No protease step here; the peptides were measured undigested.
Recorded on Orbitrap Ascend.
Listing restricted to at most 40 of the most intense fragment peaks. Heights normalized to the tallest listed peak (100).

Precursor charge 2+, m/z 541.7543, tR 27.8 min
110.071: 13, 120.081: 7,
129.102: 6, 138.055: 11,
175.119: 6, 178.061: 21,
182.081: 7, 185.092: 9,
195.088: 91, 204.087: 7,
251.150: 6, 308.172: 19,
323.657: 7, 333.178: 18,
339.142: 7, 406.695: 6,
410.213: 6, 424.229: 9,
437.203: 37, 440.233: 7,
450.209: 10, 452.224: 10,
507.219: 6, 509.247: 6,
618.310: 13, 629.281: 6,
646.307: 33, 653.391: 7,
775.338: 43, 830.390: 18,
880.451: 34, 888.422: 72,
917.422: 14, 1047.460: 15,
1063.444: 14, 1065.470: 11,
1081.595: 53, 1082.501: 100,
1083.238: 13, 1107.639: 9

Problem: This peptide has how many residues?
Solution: Residues: 10.

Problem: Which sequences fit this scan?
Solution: GHISNHPSSF (confidence 99%)

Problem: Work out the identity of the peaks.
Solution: 437.203 is y4 | 775.338 is y7 | 888.422 is y8 | 195.088 is b2 | 308.172 is b3 | 509.247 is b5 | 646.307 is b6 | 323.657 is b6(2+) | 830.390 is b8 | 917.422 is b9 | 629.281 is b6-17 | 406.695 is b8-18(2+) | 450.209 is b9-18(2+) | 618.310 is a6 | 1082.501 is p | 185.092 is internal PS | 251.150 is internal HI | 339.142 is internal SNH | 452.224 is internal HISN | 110.071 is Imm-H | 120.081 is Imm-F